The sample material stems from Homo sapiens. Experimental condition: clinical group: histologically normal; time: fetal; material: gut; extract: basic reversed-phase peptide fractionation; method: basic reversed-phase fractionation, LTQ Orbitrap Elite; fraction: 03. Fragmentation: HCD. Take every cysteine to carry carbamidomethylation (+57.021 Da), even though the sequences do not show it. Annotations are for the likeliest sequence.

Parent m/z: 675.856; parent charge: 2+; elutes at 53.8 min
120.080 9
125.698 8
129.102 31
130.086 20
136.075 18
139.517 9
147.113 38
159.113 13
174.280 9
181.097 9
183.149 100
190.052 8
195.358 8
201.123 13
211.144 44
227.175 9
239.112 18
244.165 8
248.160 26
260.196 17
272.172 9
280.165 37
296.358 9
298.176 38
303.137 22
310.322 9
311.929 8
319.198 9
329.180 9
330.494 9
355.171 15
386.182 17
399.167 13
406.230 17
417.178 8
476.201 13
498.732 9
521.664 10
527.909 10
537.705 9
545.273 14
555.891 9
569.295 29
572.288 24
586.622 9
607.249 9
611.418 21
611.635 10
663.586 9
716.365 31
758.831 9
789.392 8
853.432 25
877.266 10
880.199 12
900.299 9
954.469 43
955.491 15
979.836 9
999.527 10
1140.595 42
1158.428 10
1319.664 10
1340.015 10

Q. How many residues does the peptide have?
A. Residue count: 12.

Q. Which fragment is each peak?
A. [(147.113, "y1"), (248.160, "y2"), (319.198, "y3"), (406.230, "y4"), (569.295, "y5"), (716.365, "y6"), (853.432, "y7"), (954.469, "y8"), (211.144, "b2"), (298.176, "b3"), (129.102, "y1-H2O"), (130.086, "y1-NH3"), (280.165, "b3-H2O"), (183.149, "a2"), (201.123, "int LS"), (239.112, "int TH"), (386.182, "int THF"), (120.080, "Imm-F"), (136.075, "Imm-Y")]

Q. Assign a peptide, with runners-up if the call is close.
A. PLSVTHFYSATK (99%)

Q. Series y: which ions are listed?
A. y1, y2, y3, y4, y5, y6, y7 and y8.

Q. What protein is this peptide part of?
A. Dehydrogenase/reductase SDR family member 11 (DHRS11, Q6UWP2), residues 159 to 170.